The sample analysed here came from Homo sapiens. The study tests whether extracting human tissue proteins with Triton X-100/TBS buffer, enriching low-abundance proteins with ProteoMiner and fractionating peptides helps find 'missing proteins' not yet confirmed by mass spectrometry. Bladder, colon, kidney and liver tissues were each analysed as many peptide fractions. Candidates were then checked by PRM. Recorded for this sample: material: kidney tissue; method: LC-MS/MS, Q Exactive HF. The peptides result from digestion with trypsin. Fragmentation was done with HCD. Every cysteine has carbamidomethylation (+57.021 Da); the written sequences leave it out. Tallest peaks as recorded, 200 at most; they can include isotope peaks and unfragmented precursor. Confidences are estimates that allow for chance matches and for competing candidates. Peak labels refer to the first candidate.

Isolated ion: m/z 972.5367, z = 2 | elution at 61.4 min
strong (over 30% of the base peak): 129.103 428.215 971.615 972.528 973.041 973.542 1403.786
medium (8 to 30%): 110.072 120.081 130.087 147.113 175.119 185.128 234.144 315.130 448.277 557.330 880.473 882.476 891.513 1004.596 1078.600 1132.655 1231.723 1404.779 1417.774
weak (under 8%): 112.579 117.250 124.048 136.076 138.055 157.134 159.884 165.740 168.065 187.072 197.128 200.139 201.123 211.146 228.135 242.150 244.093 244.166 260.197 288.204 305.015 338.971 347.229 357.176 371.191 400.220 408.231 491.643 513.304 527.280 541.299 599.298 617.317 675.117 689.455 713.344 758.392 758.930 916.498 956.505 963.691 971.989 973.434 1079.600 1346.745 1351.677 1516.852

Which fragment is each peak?
y1 147.113, y2 234.144, y3 347.229, y4 448.277, y6 689.455, y8 891.513, y9 1004.596, y10 1132.655, y11 1231.723, y12 1346.745, y14 1516.852, y14(2+) 758.930, y16(2+) 880.473, b2 185.128, b4 428.215, b5 541.299, b7 713.344, y1-H2O 129.103, y1-NH3 130.087, a2 157.134, a4 400.220, a5 513.304, p(2+) 972.528, int NL-CO 200.139, int IS 201.123, int NL 228.135, int QI 242.150, int EN 244.093, int AEN 315.130, int ENL 357.176

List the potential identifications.
IAENLGDVQISDKITISK
Match probability: 0.99
Other possibilities: none found

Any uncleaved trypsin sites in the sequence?
1 in total, after K13.

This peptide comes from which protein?
Mitochondrial disaggregase (CLPB, Q9H078), residues 521 to 538.

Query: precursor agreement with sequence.
The expected m/z is 972.5360, making the error +0.7 ppm.